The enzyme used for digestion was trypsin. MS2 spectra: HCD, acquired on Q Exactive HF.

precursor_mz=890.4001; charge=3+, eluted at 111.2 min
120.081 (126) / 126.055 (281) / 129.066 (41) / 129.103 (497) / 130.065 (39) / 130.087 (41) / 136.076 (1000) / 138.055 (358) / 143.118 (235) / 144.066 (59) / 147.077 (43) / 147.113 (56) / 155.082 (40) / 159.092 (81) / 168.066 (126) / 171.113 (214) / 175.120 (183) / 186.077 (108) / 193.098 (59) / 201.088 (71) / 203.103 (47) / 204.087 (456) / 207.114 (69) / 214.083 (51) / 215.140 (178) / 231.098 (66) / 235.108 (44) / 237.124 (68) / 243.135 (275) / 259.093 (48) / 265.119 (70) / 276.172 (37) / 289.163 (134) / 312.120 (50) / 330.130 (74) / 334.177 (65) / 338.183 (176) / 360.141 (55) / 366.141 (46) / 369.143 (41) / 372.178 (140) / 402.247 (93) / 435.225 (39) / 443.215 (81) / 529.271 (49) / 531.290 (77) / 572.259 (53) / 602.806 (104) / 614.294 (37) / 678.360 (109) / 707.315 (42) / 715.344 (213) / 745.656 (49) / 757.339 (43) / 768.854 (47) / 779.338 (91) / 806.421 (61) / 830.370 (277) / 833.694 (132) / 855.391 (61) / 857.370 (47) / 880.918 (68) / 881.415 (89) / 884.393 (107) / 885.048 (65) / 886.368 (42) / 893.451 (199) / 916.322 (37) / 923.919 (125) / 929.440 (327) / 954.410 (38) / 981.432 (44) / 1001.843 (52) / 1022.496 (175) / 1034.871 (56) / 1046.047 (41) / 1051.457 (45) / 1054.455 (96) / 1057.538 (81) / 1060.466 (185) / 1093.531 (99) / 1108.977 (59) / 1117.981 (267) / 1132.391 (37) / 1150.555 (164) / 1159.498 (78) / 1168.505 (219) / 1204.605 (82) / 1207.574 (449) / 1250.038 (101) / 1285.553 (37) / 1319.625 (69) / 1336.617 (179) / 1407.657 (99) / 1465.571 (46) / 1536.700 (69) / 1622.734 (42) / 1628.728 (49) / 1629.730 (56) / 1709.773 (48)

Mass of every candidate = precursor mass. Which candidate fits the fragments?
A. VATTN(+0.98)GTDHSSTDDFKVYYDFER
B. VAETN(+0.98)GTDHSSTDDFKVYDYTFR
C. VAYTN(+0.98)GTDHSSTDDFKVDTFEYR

C, VAYTN(+0.98)GTDHSSTDDFKVDTFEYR.

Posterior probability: 0.99
Peak labels: Imm-F (120.081), Imm-Y (136.076), a2 (143.118), b2 (171.113), y1 (175.120), internal AY-CO (207.114), internal AY (235.108), internal YT-CO (237.124), internal YT (265.119), internal FK (276.172), b3 (334.177), y2 (338.183), b4 (435.225), y8++ (529.271), y9++ (602.806), y4 (614.294), y5 (715.344), y20+++ (779.338), y6 (830.370), y21+++ (833.694), y14++ (855.391), y22+++ (857.370), prec-H2O+++ (884.393), y15++ (923.919), y7 (929.440), y16++ (981.432), y18-H2O++ (1051.457), y8 (1057.538), y18++ (1060.466), y19-H2O++ (1108.977), y19++ (1117.981), y20-H2O++ (1159.498), y20++ (1168.505), y9 (1204.605), y21++ (1250.038), y22++ (1285.553), y10 (1319.625), b14 (1465.571), y13 (1622.734), y14 (1709.773)